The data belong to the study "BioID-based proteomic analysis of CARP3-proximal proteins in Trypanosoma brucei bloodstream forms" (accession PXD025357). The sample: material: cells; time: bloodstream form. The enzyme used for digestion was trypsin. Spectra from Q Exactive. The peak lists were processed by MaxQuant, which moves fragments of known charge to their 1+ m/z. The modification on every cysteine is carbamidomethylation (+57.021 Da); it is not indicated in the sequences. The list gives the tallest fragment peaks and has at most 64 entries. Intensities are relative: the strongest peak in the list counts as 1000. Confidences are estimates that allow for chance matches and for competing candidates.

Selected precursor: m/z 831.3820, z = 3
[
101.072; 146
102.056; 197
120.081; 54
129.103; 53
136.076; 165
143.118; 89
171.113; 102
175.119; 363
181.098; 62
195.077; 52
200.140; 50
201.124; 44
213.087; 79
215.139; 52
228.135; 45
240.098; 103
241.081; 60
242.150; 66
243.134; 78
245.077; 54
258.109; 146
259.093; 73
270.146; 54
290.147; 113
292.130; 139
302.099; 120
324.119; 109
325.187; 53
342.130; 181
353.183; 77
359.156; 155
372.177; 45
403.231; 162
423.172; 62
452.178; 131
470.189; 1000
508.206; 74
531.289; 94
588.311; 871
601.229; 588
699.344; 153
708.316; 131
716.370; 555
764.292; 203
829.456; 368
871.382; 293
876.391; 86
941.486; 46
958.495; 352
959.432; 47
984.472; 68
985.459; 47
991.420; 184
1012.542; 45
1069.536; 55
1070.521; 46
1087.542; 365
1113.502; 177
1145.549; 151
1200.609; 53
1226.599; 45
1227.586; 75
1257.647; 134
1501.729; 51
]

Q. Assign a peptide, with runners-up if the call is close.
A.
#1 (-17.03)-QTEQMYQVDEGLEELQGQLDR	99%

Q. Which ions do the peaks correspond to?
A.
470.189	b4+
588.311	y5+
601.229	b5+
716.370	y6+
829.456	y7+
1087.542	y9+
175.119	y1+
958.495	y8+
764.292	b6+
102.056	imm E
991.420	b8+
342.130	b3+
136.076	imm Y
403.231	y3+
359.156	internal TEQ
699.344	y6-NH3+
258.109	internal EQ
101.072	imm Q
292.130	internal YQ
1257.647	y11+
452.178	b4-H2O+
302.099	internal DEG
290.147	y2+
324.119	b3-H2O+
240.098	internal EQ-H2O
171.113	internal GL
531.289	y4+
143.118	internal GL-CO
213.087	b2+
243.134	internal LE
259.093	internal EE
242.150	internal LQ
423.172	internal QMY
241.081	internal EE-H2O
1069.536	y9-H2O+
245.077	internal DE
195.077	b2-H2O+
215.139	internal LE-CO
1501.729	y13+
200.140	internal QV-CO
1070.521	y9-NH3+
372.177	internal LEE
228.135	internal QV

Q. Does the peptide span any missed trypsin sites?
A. No site was missed.

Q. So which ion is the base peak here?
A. m/z 470.189 is b4+: the first 4 residues (QTEQ), charge 1+.

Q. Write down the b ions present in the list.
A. b2, b3, b4, b5, b6 and b8.

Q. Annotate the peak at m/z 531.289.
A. Peak m/z 531.289 -> y4+: the last 4 residues (QLDR), charge 1+.